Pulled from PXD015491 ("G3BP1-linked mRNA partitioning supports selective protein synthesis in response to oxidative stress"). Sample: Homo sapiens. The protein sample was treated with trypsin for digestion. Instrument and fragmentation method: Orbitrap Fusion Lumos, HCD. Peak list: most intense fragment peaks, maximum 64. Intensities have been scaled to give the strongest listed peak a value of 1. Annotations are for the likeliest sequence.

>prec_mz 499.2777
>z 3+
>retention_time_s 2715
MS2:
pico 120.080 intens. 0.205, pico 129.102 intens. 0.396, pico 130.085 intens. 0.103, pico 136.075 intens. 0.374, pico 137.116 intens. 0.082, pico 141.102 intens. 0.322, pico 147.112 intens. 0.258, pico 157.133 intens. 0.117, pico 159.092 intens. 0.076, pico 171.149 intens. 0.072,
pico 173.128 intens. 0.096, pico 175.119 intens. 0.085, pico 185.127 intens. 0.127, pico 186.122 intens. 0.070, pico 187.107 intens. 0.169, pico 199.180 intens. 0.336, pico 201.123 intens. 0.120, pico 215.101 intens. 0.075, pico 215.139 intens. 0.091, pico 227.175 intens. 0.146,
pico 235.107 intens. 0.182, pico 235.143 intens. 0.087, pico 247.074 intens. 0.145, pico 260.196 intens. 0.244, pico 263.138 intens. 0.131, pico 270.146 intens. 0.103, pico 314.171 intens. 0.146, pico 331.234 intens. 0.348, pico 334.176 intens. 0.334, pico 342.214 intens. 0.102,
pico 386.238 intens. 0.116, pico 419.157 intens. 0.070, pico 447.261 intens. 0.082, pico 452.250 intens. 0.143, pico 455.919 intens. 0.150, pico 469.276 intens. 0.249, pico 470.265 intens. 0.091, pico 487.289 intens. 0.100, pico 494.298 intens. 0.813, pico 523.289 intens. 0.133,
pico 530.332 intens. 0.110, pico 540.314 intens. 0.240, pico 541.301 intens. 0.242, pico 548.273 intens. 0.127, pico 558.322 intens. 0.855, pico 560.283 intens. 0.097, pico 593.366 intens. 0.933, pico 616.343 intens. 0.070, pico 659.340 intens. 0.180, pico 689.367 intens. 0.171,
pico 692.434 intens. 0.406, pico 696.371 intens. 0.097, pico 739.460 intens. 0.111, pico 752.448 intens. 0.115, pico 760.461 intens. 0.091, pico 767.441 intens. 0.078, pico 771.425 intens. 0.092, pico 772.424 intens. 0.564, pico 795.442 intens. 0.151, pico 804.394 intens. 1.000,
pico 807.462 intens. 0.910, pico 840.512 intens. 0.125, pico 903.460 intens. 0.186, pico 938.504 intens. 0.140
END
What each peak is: {"147.112": "y1 +K", "260.196": "y2 +L", "331.234": "y3 +A", "494.298": "y4 +Y", "593.366": "y5 +V", "692.434": "y6 +V", "807.462": "y7 +D", "938.504": "y8 +M", "186.122": "b1 +(cam)-K", "386.238": "b3 +TV", "487.289": "b4 +T", "558.322": "b5 +A", "689.367": "b6 +M", "804.394": "b7 +D", "903.460": "b8 +V", "129.102": "y1-H2O", "130.085": "y1-NH3", "270.146": "b2-NH3", "469.276": "b4-H2O", "470.265": "b4-NH3", "235.143": "b4-H2O^2", "540.314": "b5-H2O", "541.301": "b5-NH3", "530.332": "a5", "157.133": "internal-AL-CO", "173.128": "internal-TV-CO", "185.127": "internal-AL", "187.107": "internal-DV-CO", "201.123": "internal-TV", "215.101": "internal-DV", "235.107": "internal-YA", "247.074": "internal-MD", "263.138": "internal-VY", "314.171": "internal-DVV", "334.176": "internal-VYA", "419.157": "internal-TAMD", "447.261": "internal-VYAL", "136.075": "imm Y"}
Suggested sequence: (cam)-KTVTAMDVVYALK 0.75; K(cam)TVTAMDVVYALK 0.15
Protein: Histone H4 (H4C1, P62805); Residues: 80-92; Measured neutral mass: 1494.811 Da